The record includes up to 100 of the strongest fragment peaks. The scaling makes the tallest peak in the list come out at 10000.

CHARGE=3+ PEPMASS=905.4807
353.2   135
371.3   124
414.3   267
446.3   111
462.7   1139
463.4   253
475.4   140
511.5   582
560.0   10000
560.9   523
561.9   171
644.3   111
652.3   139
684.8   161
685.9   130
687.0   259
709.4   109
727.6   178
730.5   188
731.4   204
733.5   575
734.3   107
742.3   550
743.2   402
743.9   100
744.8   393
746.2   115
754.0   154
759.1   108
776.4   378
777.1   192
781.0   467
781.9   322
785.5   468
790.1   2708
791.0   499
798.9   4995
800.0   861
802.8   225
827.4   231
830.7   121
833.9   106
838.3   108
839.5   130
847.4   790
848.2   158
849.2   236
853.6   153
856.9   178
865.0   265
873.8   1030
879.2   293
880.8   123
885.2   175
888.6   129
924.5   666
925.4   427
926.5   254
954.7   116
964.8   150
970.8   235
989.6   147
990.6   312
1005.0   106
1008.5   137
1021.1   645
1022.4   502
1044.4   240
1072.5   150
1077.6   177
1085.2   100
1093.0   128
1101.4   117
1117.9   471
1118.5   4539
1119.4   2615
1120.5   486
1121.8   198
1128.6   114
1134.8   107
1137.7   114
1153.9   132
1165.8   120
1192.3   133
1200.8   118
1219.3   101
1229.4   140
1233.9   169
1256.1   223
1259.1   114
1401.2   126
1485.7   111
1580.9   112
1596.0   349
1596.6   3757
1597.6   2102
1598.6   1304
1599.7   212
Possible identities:
  LIHSGTGLLDTC(cam)SQIPPPPPSSAVAAK [fairly confident]
Modifications: carbamidomethylation on C12; Elemental formula: C119H196N32O38S; Calculated monoisotopic mass: 2713.4109 Da; Precursor mass error: +3.4 ppm; Bond coverage: 5 of 26; From protein: Isoform D of Cytosolic acyl coenzyme A thioester hydrolase (Acot7, Q91V12-4); Protein positions: 15-41; Taxon: Mus musculus; Neutral mass: 2713.420 Da
Peak annotations: y12(2+) at 560.0, b15(2+) at 798.9, y12 at 1118.5, b15 at 1596.6, b15-18(2+) at 790.1, y12 13C at 1119.4, b15 13C at 1597.6, y10(2+) at 462.7, b16(2+) at 847.4, y10 at 924.5, y11(2+) at 511.5, b14(2+) at 742.3, y10 13C at 925.4, y9(2+) at 414.3, y21-18(2+) at 1044.4, y9 at 827.4

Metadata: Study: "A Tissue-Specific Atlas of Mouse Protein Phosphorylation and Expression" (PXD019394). The sample is from Mus musculus. Experimental condition: run type: fraction series; material: testis; extract: phosphopeptides, SCX-IMAC enrichment; fraction: 10. For digestion, trypsin was used. These are CID spectra acquired on LTQ Orbitrap. Fragment masses are of low resolution, good to about 0.5 m/z.